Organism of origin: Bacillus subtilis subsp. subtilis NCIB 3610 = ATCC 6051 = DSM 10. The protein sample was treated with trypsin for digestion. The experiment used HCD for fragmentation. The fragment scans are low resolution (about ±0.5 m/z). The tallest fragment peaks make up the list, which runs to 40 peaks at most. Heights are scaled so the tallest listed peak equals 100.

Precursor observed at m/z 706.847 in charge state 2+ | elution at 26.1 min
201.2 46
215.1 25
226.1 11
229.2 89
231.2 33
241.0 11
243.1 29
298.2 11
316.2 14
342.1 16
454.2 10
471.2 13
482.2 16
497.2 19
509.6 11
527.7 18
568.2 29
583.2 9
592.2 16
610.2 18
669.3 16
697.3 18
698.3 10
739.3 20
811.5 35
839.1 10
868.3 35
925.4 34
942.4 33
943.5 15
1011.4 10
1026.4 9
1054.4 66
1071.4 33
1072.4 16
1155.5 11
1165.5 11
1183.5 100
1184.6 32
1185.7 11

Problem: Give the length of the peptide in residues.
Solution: Residues: 13.

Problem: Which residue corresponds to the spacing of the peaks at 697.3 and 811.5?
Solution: The peaks are 114.2 apart, matching asparagine (N) with residue mass 114.0.

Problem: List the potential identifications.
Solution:
1. VEIEMNEAGGHVK	secure, 99%

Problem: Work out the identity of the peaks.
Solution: 201.2 (a2); 229.2 (b2); 342.1 (b3); 471.2 (b4); 497.2 (y5); 568.2 (y6); 697.3 (y7); 811.5 (y8); 942.4 (y9); 943.5 (y9 iso1); 1054.4 (y10-NH3); 1071.4 (y10); 1072.4 (y10 iso1)

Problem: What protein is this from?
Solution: Uncharacterized isomerase YfhB (yfhB, O31570), residues 264 to 276.